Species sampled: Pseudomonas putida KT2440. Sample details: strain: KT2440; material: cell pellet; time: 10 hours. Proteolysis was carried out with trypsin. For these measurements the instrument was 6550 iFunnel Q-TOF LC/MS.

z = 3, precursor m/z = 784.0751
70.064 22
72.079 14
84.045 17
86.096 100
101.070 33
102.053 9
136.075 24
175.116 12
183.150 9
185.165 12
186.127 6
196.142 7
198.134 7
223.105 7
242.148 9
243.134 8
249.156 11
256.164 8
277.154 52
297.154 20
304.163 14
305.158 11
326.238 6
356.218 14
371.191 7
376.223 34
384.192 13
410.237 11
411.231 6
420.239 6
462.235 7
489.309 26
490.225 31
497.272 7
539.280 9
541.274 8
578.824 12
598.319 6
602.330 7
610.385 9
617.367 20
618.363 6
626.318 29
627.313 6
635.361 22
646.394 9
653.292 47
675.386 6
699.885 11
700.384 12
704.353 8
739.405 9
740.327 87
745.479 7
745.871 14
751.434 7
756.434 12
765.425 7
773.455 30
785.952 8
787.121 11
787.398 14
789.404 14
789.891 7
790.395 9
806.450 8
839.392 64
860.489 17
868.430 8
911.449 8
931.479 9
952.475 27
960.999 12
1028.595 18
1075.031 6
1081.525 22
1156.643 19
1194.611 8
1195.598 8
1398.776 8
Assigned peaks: {"175.12": "y1 +R", "304.16": "y2 +E", "490.23": "y4 +GE", "653.29": "y5 +Y", "740.33": "y6 +S", "839.39": "y7 +V", "952.48": "y8 +L", "1081.53": "y9 +E", "1194.61": "y10 +L", "745.87": "y13++ +PAQ", "789.40": "y14++ +S", "931.48": "y17++ +QGV", "277.15": "b2 +YL", "376.22": "b3 +V", "489.31": "b4 +L", "617.37": "b5 +Q", "773.46": "b7 +GV", "860.49": "b8 +S", "1028.60": "b10 +PA", "1156.64": "b11 +Q", "1398.78": "b13 +LE", "756.43": "b7-NH3", "249.16": "a2", "243.13": "int(LE)", "297.15": "int(PAQ)", "356.22": "int(LEL)", "371.19": "int(QLE)", "384.19": "int(SPAQ)", "70.06": "immonium P", "72.08": "immonium V", "84.05": "immonium E-H2O", "86.10": "immonium L/I", "101.07": "immonium Q", "136.08": "immonium Y"}
Assignment: YLVLQGVSPAQLELVSYGEER, 99%
Bond coverage: 16 of 20
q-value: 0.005
Protein: Peptidoglycan-associated lipoprotein (pal, P0A138)
Taxon: Pseudomonas putida
Observed mass: 2349.203 Da
Order taken from the database: Y1-L2, G6-V7, P9-A10, G18-E19